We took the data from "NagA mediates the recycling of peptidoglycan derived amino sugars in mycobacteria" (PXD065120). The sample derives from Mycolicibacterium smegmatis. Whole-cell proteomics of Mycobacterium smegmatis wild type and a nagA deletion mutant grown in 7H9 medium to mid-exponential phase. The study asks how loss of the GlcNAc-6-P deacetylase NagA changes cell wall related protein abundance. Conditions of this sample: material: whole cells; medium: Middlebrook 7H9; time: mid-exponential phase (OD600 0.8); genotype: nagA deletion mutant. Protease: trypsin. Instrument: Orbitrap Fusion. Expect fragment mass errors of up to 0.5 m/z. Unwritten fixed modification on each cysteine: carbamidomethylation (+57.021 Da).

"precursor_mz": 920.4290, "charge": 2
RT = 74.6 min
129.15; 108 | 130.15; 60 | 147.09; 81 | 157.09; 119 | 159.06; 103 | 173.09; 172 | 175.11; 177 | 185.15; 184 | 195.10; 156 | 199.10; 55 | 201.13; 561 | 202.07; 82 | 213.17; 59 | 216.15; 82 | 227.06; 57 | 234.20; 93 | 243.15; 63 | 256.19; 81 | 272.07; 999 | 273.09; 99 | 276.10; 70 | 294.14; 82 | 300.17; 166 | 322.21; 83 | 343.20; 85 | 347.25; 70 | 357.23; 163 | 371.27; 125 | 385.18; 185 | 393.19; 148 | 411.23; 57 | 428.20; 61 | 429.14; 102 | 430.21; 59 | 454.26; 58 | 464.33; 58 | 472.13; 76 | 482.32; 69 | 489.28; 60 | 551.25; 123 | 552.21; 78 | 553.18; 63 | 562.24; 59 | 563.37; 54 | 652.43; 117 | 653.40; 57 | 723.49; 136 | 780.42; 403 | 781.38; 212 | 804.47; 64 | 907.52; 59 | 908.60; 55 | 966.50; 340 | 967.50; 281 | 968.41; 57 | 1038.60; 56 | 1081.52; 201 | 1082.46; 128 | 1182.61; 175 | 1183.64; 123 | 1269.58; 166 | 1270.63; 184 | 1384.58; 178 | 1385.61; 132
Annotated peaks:
y1 +R: 175.11
y2 +F: 322.21
y3 +A: 393.19
y4 +A: 464.33
y5 +S: 551.25
y6 +T: 652.43
y7 +A: 723.49
y8 +G: 780.42
y9 +W: 966.50
y10 +D: 1081.52
y11 +T: 1182.61
y12 +S: 1269.58
y13 +D: 1384.58
b2 +AE: 201.13
b3 +A: 272.07
b4 +L: 385.18
y1-H2O: 157.09
a2: 173.09
a4: 357.23
a5: 428.20
immonium W: 159.06
y6+i: 653.40
y8+i: 781.38
y10+i: 1082.46
y11+i: 1183.64
y13+i: 1385.61
Rank 1: AEALADSTDWGATSAAFR (near certain, 99%)
Mods: none
Elemental formula: C79H118N22O29
Intensity explained: 61%
Bond coverage: 16 of 17
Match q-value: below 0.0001
Species: Mycolicibacterium smegmatis
Order not shown by the fragments: A1-E2